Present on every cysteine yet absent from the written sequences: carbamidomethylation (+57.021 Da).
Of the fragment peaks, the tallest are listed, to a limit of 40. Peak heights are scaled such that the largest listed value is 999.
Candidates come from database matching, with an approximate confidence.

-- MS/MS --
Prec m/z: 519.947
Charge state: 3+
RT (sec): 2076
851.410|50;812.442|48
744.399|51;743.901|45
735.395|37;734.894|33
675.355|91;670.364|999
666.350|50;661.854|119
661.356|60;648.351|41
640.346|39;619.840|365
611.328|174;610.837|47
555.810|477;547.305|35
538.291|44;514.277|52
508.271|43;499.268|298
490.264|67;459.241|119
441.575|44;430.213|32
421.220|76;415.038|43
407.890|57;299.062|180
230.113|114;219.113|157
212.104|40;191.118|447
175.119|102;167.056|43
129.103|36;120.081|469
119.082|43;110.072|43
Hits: {"AFTQLSNLQSHRR": 0.99}
Formula: C66H108N24O20 | Calculated monoisotopic mass: 1556.8172 Da | Bond coverage: 6 of 12 | Protein: Zinc finger protein 384 (ZNF384, Q8TF68) | Protein positions: 383-395 | Order not shown by the fragments: S6-R12
Fragment annotation: {"imm(H)": 110.07, "imm(F)": 120.08, "y1": 175.12, "a2": 191.12, "int TQ-H2O": 212.10, "b2": 219.11, "int TQ": 230.11, "b4-H2O": 430.21, "y8-H2O^2": 490.26, "y8^2": 499.27, "y9^2": 555.81, "y10-H2O^2": 610.84, "y10-NH3^2": 611.33, "y10^2": 619.84, "y11-H2O^2": 661.36, "y11-NH3^2": 661.85, "y11^2": 670.36, "y12-H2O^2": 734.89, "y12-H2O^2 13C": 735.40, "y12^2": 743.90, "y12^2 13C": 744.40}

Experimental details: Species sampled: Homo sapiens. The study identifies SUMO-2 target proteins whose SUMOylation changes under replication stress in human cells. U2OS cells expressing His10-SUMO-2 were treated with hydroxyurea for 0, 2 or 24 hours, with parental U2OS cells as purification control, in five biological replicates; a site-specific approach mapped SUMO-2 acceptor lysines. The proteins underwent trypsin digestion. Frag. method: HCD.